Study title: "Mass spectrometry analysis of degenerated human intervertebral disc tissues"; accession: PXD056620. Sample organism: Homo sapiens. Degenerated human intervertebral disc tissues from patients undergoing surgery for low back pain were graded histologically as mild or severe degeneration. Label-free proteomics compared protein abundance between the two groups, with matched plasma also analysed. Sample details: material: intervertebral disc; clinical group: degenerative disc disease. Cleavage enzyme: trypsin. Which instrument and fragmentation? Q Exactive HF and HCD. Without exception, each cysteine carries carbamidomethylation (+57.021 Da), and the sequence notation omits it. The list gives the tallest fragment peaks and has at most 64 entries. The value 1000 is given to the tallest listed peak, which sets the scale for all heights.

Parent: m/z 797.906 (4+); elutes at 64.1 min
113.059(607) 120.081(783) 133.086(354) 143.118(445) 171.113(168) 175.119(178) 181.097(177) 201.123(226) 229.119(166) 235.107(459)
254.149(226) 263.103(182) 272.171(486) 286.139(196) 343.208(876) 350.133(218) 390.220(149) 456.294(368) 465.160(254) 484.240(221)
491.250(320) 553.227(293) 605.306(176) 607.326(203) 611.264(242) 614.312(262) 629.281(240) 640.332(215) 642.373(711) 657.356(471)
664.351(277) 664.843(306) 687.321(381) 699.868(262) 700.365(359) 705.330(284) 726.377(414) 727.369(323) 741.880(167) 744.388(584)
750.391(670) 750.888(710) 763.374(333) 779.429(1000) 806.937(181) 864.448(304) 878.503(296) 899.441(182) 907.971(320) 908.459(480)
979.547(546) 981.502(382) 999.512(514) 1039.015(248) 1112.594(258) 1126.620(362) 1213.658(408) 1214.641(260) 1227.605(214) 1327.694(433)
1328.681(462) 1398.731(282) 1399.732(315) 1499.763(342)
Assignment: QK(me)TGLDSPTGIDFSDITANSFTVHWIAPR
How sure: more likely than not, 75%
Competing matches: K(me)QTGLDSPTGIDFSDITANSFTVHWIAPR (less likely, 10%)
The order of two neighbouring residues is in doubt.
Neutral mass: 3187.595 Da
Matched peaks, assuming the first: 779.429 is y6 | 343.208 is y3 | 120.081 is F immonium | 642.373 is y5 | 750.888 is y13 2+ 13C | 750.391 is y13 2+ | 744.388 is b7 | 979.547 is y8 | 999.512 is b10 | 272.171 is y2 | 657.356 is b6 | 235.107 is int(FS) | 143.118 is int(GL-CO) | 1327.694 is y11 | 726.377 is b7-H2O | 1213.658 is y10 | 981.502 is y17 2+ | 456.294 is y4 | 1126.620 is y9 | 700.365 is y12 2+ 13C | 1499.763 is y13 | 727.369 is b7-NH3 | 491.250 is b10-H2O 2+ | 907.971 is y16 2+ | 1399.732 is y12 13C | 864.448 is y15 2+ | 878.503 is y7 | 1398.731 is y12 | 664.351 is y11 2+ | 699.868 is y12 2+ | 614.312 is b12 2+ | 1112.594 is b11 | 465.160 is int(DFSD) | 1039.015 is y18 2+ | 201.123 is int(TV) | 254.149 is b2-NH3 | 484.240 is int(PTGID) | 350.133 is int(DFS) | 640.332 is b6-NH3 | 1227.605 is b12 | 607.326 is y10 2+ | 286.139 is int(GLD) | 263.103 is int(DF) | 899.441 is y16-NH3 2+ | 806.937 is y14 2+ | 175.119 is y1 | 605.306 is b12-H2O 2+ | 171.113 is int(GL) | 741.880 is y13-NH3 2+ | 229.119 is int(LD) | 390.220 is y6 2+